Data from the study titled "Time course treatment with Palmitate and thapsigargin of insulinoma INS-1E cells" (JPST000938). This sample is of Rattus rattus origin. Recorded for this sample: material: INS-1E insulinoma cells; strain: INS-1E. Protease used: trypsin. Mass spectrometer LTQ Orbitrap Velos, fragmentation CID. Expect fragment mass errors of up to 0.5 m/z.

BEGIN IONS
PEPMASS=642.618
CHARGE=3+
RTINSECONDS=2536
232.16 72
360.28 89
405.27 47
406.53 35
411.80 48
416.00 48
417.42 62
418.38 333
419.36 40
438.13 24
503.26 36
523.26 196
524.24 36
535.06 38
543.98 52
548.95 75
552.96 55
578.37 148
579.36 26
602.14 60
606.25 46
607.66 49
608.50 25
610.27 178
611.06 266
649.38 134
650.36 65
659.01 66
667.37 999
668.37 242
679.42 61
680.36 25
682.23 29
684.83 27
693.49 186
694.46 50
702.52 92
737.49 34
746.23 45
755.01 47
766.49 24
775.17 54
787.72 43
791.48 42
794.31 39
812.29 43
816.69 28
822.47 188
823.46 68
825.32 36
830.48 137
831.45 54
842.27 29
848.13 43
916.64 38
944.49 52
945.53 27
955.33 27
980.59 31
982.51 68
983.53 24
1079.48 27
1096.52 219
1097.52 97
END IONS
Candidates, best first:
1. [iTRAQ8plex]-IC[Carbamidomethyl]DEC[Carbamidomethyl]NYGSYQGR - 99%
Mods: an iTRAQ 8-plex tag on the N-terminus, carbamidomethylation on C2 and carbamidomethylation on C5 | Elemental formula: C72[13C]7H120N23[15N]O28S2 | Matched intensity: 68% | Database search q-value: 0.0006 | Source protein: PHD finger-like domain-containing protein 5A (Phf5a, P83871) | Residues: 45-57 | Measured neutral mass: 1924.832 Da | Residues the ladder does not order: D3-E4, G12-R13
Identified fragments:
232.16 → y2
360.28 → y3
418.38 → b1
419.36 → b1 iso1
523.26 → y4
524.24 → y4 iso1
552.96 → y9^2
578.37 → b2
579.36 → b2 iso1
610.27 → y5
649.38 → y6-H2O
667.37 → y6
668.37 → y6 iso1
693.49 → b3 or b9-H2O^2
702.52 → b9^2
755.01 → y12^2
822.47 → b4
823.46 → b4 iso1
830.48 → y7
831.45 → y7 iso1
944.49 → y8
945.53 → y8 iso1
982.51 → b5
983.53 → b5 iso1
1096.52 → b6
1097.52 → b6 iso1